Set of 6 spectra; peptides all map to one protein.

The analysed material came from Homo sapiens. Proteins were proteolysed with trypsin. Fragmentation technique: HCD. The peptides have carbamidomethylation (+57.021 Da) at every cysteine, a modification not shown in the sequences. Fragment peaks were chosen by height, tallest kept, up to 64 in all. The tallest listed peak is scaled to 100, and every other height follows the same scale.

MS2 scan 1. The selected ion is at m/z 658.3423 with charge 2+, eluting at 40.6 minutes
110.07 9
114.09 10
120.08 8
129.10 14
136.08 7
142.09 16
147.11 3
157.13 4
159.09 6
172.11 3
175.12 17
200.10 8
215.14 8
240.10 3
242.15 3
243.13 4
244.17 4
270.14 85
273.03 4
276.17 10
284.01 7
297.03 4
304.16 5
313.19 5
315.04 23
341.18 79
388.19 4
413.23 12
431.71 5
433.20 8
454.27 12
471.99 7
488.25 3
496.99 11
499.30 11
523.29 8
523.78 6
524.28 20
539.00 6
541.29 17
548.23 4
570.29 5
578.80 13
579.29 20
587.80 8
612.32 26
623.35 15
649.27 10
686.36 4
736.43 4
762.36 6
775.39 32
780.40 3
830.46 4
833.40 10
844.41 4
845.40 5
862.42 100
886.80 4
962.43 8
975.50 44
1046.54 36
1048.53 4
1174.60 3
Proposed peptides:
  (+42.01)-VQALSYAQHTR (0.99)
What each peak is:
110.07,immonium H
114.09,a1+
136.08,immonium Y
142.09,b1+
172.11,int. QA-CO
175.12,y1+
200.10,int. QA
242.15,a2+
270.14,b2+
276.17,y2+
313.19,a3+
341.18,b3+
388.19,y6++
413.23,y3+
431.71,y7++
454.27,b4+
488.25,y8++
523.29,b5-H2O+
523.78,y9++
541.29,y4+
578.80,y10-H2O++
579.29,y10-NH3++
587.80,y10++
612.32,y5+
686.36,b6-H2O+
844.41,y7-H2O+
845.40,y7-NH3+
862.42,y7+
975.50,y8+
1046.54,y9+
1174.60,y10+

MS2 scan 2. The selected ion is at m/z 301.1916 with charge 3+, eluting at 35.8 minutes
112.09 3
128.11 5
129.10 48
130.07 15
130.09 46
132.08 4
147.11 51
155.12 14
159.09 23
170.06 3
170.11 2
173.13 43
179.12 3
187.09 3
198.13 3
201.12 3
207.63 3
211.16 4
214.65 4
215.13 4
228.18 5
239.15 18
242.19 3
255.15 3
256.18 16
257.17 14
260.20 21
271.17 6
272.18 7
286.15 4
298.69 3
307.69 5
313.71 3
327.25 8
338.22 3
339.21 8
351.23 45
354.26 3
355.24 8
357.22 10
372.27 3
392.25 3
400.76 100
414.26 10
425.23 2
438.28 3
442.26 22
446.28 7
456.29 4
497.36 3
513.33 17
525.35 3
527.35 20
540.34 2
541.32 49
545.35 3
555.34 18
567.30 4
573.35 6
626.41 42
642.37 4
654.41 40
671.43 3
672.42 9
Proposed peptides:
  TVRVWLK (0.99)
What each peak is:
112.09,immonium R-NH3
129.10,y1-H2O+
130.09,y1-NH3+
147.11,y1+
159.09,immonium W
170.11,b3-H2O++
173.13,a2+
179.12,b3++
201.12,b2+
215.13,y3-NH3++
228.18,int. VR-CO
242.19,y2-H2O+
256.18,int. VR
260.20,y2+
286.15,int. VW
339.21,b3-H2O+
351.23,y5++
355.24,int. VRV
357.22,b3+
392.25,y6-NH3++
400.76,y6++
438.28,b4-H2O+
442.26,int. RVW
446.28,y3+
456.29,b4+
541.32,int. VRVW
545.35,y4+
555.34,int. RVWL
642.37,b5+

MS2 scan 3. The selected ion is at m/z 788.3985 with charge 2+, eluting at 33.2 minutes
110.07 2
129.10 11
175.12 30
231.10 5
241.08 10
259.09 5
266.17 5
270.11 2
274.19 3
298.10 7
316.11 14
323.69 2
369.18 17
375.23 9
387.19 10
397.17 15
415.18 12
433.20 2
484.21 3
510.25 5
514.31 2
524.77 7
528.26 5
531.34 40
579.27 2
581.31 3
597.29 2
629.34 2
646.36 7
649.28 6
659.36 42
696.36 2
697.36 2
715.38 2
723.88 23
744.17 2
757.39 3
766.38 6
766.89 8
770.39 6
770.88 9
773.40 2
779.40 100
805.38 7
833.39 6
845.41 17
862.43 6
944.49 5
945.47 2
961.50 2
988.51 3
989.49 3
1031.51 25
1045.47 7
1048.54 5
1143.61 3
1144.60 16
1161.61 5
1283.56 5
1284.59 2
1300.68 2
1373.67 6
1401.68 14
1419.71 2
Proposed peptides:
  EEGVISVSEDRTVR (0.99)
What each peak is:
175.12,y1+
231.10,a2+
241.08,b2-H2O+
259.09,b2+
274.19,y2+
298.10,b3-H2O+
316.11,b3+
375.23,y3+
387.19,a4+
397.17,b4-H2O+
415.18,b4+
510.25,b5-H2O+
514.31,y4-NH3+
524.77,y9++
528.26,b5+
531.34,y4+
581.31,y10++
597.29,b6-H2O+
629.34,y5-NH3+
646.36,y5+
659.36,y12++
696.36,b7-H2O+
723.88,y13++
757.39,y6-H2O+
779.40,p-H2O++
845.41,y7-NH3+
862.43,y7+
944.49,y8-NH3+
961.50,y8+
1031.51,y9-NH3+
1045.47,b10+
1048.54,y9+
1143.61,y10-H2O+
1144.60,y10-NH3+
1161.61,y10+
1300.68,y12-NH3+
1401.68,b13+

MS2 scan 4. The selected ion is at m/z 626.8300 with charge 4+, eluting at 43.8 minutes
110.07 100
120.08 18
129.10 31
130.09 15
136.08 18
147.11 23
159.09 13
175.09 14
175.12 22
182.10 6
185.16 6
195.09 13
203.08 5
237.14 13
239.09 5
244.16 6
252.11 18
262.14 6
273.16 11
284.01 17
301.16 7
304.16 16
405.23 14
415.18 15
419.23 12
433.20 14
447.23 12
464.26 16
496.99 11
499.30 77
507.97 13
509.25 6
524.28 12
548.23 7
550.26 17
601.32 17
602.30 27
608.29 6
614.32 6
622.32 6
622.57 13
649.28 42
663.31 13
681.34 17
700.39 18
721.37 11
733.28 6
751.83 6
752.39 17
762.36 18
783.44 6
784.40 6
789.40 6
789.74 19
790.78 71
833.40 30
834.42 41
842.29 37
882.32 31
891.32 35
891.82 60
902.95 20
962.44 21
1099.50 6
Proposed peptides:
  HNIVHVHFDATRGWLLTSGTDK (0.90)
What each peak is:
110.07,immonium H
120.08,immonium F
129.10,y1-H2O+
130.09,y1-NH3+
147.11,y1+
159.09,immonium W
182.10,y3++
252.11,b2+
262.14,y2+
301.16,b5++
419.23,b7++
447.23,b4-NH3+
464.26,b4+
601.32,b5+
602.30,y16+++
608.29,y6+
622.32,p-H2O++++
622.57,p-NH3++++
700.39,b6+
721.37,y7+
789.74,y21+++
834.42,y15++
902.95,y16++

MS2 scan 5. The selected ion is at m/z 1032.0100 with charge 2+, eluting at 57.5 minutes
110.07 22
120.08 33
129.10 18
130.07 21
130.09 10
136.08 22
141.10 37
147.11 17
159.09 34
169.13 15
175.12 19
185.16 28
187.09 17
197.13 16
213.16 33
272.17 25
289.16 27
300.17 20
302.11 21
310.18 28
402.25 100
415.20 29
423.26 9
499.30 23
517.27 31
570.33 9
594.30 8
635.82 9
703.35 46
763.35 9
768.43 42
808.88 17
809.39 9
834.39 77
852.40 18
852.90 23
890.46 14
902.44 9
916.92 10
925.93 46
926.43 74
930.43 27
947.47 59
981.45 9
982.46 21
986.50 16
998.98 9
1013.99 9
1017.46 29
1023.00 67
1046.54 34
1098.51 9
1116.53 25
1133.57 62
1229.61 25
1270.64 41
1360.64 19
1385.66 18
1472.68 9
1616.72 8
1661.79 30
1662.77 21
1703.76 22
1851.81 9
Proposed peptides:
  VLFSGSSDHSVIMWDIGGR (0.90)
What each peak is:
110.07,immonium H
120.08,immonium F
159.09,immonium W
175.12,y1+
185.16,a2+
213.16,b2+
289.16,y3+
302.11,int. WD
402.25,y4+
415.20,int. WDI
517.27,y5+
635.82,y11++
703.35,y6+
808.88,y15++
834.39,y7+
852.40,y16++
852.90,y16++ M+1
902.44,a9+
916.92,y17-H2O++
925.93,y17++
926.43,y17++ M+1
930.43,b9+
947.47,y8+
982.46,y18++
1017.46,b10+
1023.00,p-H2O++
1046.54,y9+
1098.51,b11-H2O+
1116.53,b11+
1133.57,y10+
1229.61,b12+
1270.64,y11+
1360.64,b13+
1385.66,y12+
1472.68,y13+
1616.72,y15+
1661.79,b15+
1703.76,y16+

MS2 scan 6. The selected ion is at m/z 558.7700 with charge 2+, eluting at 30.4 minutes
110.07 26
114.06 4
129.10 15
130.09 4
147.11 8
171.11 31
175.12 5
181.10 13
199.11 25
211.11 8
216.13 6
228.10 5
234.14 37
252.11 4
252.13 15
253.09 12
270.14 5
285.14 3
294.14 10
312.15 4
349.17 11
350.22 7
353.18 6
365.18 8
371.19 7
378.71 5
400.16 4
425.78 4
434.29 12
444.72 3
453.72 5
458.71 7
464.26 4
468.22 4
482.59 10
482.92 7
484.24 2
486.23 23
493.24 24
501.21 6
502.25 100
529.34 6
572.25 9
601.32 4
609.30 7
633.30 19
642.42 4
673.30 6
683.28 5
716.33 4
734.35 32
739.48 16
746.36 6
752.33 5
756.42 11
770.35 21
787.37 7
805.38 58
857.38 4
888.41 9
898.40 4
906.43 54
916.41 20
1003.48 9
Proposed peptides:
  (+42.01)-APTATFHDSK (0.99)
What each peak is:
110.07,immonium H
114.06,b1+
129.10,y1-H2O+
130.09,y1-NH3+
147.11,y1+
171.11,int. PT-CO
181.10,int. PT-H2O
199.11,int. PT
211.11,b2+
216.13,y2-H2O+
234.14,y2+
252.13,int. PTA-H2O
253.09,int. HD
270.14,int. PTA
285.14,int. FH
294.14,b3-H2O+
312.15,b3+
349.17,y3+
365.18,b4-H2O+
371.19,int. PTAT
400.16,int. FHD
444.72,y8-H2O++
453.72,y8++
468.22,y4-H2O+
484.24,b5+
486.23,y4+
493.24,y9-H2O++
501.21,int. TFHD
502.25,y9++
633.30,y5+
716.33,y6-H2O+
734.35,y6+
787.37,y7-H2O+
805.38,y7+
906.43,y8+
1003.48,y9+

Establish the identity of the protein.
WD repeat and FYVE domain-containing protein 2 (WDFY2, Q96P53).

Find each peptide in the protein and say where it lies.
EEGVISVSEDRTVR (36-49), TVRVWLK (47-53), VLFSGSSDHSVIMWDIGGR (213-231), VQALSYAQHTR (245-255), APTATFHDSK (357-366), HNIVHVHFDATRGWLLTSGTDK (367-388).

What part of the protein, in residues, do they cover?
Together they cover 80 out of 400 residues (20%).